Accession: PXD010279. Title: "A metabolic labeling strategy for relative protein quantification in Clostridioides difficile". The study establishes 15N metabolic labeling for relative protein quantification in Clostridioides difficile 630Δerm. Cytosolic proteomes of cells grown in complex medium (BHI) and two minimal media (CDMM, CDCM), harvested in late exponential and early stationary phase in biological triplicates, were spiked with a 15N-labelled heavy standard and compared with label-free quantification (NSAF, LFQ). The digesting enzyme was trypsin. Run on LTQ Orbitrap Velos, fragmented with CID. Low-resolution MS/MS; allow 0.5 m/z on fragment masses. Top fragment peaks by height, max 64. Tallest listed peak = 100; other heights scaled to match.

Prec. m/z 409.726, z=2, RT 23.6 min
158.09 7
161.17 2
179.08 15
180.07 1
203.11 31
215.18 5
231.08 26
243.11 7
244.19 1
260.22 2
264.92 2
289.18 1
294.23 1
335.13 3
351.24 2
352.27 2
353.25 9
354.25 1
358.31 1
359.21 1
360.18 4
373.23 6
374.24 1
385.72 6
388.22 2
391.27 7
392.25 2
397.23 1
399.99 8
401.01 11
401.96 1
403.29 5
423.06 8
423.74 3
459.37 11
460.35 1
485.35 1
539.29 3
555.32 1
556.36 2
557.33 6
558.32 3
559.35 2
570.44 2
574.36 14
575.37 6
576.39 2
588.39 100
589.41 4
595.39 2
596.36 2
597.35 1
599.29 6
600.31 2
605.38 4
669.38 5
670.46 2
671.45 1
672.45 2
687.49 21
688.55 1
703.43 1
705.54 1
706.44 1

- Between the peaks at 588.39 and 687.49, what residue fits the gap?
  Gap: 99.10 | Match: valine (V) | Residue mass: 99.07

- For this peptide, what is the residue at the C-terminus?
  Lysine (K)

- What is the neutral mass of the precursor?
  Neutral mass = 2 × (m/z − 1.00728) = 817.437 Da.

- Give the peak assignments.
  * 459.37 = y4+
* 588.39 = y5+
* 687.49 = y6+
* 231.08 = b2+
* 360.18 = b3+
* 669.38 = y6-H2O+
* 203.11 = a2+
* 403.29 = a4+
* 401.01 = precursor-H2O++
* 460.35 = y4+ 13C
* 589.41 = y5+ 13C
* 688.55 = y6+ 13C

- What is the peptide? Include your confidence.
  MVEAQLK
Estimated confidence: 0.99